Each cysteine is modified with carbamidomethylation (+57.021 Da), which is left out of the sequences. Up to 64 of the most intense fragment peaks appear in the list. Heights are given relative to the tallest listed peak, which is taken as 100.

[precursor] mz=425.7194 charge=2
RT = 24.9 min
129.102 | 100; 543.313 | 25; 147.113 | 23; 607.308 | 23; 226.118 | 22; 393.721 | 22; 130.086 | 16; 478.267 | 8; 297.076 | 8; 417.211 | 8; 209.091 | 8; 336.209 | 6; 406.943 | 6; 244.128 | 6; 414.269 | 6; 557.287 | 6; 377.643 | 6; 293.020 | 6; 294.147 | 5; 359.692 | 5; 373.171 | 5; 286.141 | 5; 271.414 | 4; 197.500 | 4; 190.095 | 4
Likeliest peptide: DKEALM[+15.9949]K
Confidence in the match: high
Other candidates: none
Modifications: oxidation on M6
Molecular formula: C35H63N9O13S
Monoisotopic mass: 849.4266 Da
Precursor error: -2.8 ppm
Bonds covered: 4 of 6
Source protein: Myb-binding protein 1A (Mybbp1a, Q7TPV4)
Location: 150-156
Species: Mus musculus
Neutral mass: 849.424 Da
Order not shown by the fragments: D1-K2, A4-L5
Annotation:
ion	m/z
y1-H2O	129.102
y1-NH3	130.086
y1	147.113
b2-H2O	226.118
b2	244.128
y2	294.147
y6-NH3 2+	359.692
b3	373.171
p-CH4SO 2+	393.721
y4-CH4SO	414.269
p-NH3 2+	417.211
y4	478.267
y5-CH4SO	543.313
b5	557.287
y5	607.308

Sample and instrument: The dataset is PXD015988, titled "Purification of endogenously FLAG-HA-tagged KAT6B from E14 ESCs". The biological source of the sample is Mus musculus. Endogenous KAT6B was tagged at its N-terminus with FLAG-HA by CRISPR editing in mouse E14 embryonic stem cells, and KAT6B with its associated proteins was purified from nuclear extract by anti-FLAG affinity purification to identify interaction partners. Three replicate purifications were analysed. Conditions of this sample: strain: E14 embryonic stem cells; material: nuclear extract; genotype: endogenous N-terminal FLAG-HA-tagged Kat6b; treatment: FLAG affinity purification, bait KAT6B; extract: anti-FLAG pull-down eluate, in-gel trypsin digest. Proteolytic enzyme: trypsin. The spectra come from Orbitrap Fusion Lumos, and fragmentation was by HCD.